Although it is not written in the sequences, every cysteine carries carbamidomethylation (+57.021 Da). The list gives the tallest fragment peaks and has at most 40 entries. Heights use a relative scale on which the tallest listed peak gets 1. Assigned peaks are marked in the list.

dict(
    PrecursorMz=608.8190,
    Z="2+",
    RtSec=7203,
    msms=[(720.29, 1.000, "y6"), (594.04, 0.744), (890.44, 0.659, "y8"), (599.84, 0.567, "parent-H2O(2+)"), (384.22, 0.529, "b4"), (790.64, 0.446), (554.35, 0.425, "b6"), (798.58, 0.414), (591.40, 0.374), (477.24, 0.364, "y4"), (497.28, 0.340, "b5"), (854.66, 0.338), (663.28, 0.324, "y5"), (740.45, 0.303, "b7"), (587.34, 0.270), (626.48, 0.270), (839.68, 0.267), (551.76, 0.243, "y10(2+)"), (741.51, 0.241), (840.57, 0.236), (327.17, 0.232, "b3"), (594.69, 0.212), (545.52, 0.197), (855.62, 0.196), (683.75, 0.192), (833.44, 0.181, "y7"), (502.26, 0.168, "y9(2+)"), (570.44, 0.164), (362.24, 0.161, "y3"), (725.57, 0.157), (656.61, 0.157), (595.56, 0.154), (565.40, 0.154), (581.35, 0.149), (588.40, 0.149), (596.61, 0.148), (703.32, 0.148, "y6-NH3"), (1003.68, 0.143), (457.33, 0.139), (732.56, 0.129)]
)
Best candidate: [+43.0058]-AVIGLGWDTNK
Estimated confidence: good, 90%
Molecular formula: C54H85N15O17 | Calculated monoisotopic mass: 1215.6248 Da | Explained intensity: 48% | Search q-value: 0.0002 | Source protein: Uncharacterized protein YceE (yceE, O34384)

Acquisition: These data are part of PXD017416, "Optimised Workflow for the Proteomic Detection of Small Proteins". The biological material was derived from Bacillus subtilis subsp. subtilis str. 168. For digestion, trypsin was used. Ions fragmented via CID. MS2 resolution: low (0.5 m/z tolerance).